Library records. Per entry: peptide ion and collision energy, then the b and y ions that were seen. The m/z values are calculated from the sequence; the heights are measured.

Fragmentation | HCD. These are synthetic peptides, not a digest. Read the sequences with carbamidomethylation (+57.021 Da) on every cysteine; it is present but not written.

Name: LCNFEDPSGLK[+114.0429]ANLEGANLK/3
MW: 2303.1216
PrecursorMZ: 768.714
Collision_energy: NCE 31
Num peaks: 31
147.1128 8 y1
260.1969 6 y2
274.1220 51 b2
374.2398 11 y3
388.1649 17 b3
445.2769 4 y4
502.2984 27 y5
535.2333 10 b4
586.3251 17 y10^2+
631.3409 32 y6
642.8671 6 y11^2+
664.2759 4 b5
671.3779 7 y12^2+
714.8939 5 y13^2+
744.4250 17 y7
763.4203 100 y14^2+
779.3029 10 b6
820.9338 17 y15^2+
858.4680 35 y8
885.4550 12 y16^2+
929.5051 58 y9
958.9893 16 y17^2+
1016.0107 26 y18^2+
1020.4091 5 b9
1096.0260 5 y19^2+
1133.4932 4 b10
1171.6429 21 y10
1341.7485 7 y12
1428.7805 3 y13
1525.8333 10 y14
1640.8602 3 y15

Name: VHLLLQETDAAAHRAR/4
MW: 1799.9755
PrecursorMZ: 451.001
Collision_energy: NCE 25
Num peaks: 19
175.1190 2 y1
237.1346 10 b2
288.6970 2 b5^2+
305.6802 3 y5^2+
323.5055 7 y9^3+
341.1988 9 y6^2+
350.2187 20 b3
352.7263 6 b6^2+
376.7173 35 y7^2+
409.2059 3 y11^3+
417.2476 3 b7^2+
434.2308 54 y8^2+
463.3027 52 b4
484.7547 89 y9^2+
549.2759 100 y10^2+
576.3868 41 b5
613.3052 13 y11^2+
704.4454 12 b6
833.4880 6 b7

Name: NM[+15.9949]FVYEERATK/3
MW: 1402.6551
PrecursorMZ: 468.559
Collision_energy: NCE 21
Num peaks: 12
147.1128 2 y1
238.1530 1 y4^2+
262.0856 24 b2
302.6743 9 y5^2+
367.1956 4 y6^2+
409.1540 3 b3
448.7273 30 y7^2+
498.2614 38 y8^2+
508.2224 2 b4
571.7957 100 y9^2+
645.3134 13 y10^2+
896.4472 4 y7

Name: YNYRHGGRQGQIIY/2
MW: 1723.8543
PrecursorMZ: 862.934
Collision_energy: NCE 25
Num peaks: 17
278.1135 7 b2
295.1652 3 y2
502.7441 6 b8^2+
566.7734 17 b9^2+
595.2841 8 b10^2+
597.2780 32 b4
659.3134 9 b11^2+
715.8555 24 b12^2+
721.3879 4 y6
724.3813 15 y12^2+
734.3369 6 b5
772.3975 100 b13^2+
781.4028 98 y13^2+
934.5105 4 y8
991.5320 12 y9
1004.4809 4 b8
1128.5908 27 y10

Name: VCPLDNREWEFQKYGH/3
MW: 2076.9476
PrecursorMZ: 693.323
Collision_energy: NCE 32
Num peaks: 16
156.0768 42 y1
213.0982 28 y2
260.1064 43 b2
376.1616 25 y3
390.1954 2 y6^2+
504.2565 15 y4
632.3151 5 y5
747.3497 18 y11^2+
779.3835 9 y6
804.8631 16 y12^2+
855.4141 2 b7
861.4052 13 y13^2+
908.4261 3 y7
909.9315 100 y14^2+
989.9468 3 y15^2+
1223.5480 2 y9

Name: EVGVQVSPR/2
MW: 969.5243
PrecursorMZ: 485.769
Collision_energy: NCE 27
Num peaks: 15
175.1190 2 y1
229.1183 14 b2
272.1717 12 y2
286.1397 9 b3
293.6690 10 y5^2+
343.2032 4 y6^2+
359.2037 44 y3
371.7140 1 y7^2+
385.2082 4 b4
421.2481 3 y8^2+
458.2722 46 y4
513.2667 2 b5
586.3307 100 y5
685.3992 7 y6
742.4206 82 y7

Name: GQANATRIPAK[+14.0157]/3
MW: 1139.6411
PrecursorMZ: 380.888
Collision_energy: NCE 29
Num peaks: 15
161.1284 19 y1
165.1128 1 y3^2+
186.0873 20 b2
232.1656 3 y2
257.1244 2 b3
299.7054 2 y5^2+
329.2183 14 y3
350.2292 5 y6^2+
385.7478 14 y7^2+
442.3024 3 y4
442.7693 29 y8^2+
478.2878 100 y9^2+
598.4035 1 y5
699.4512 4 y6
770.4883 4 y7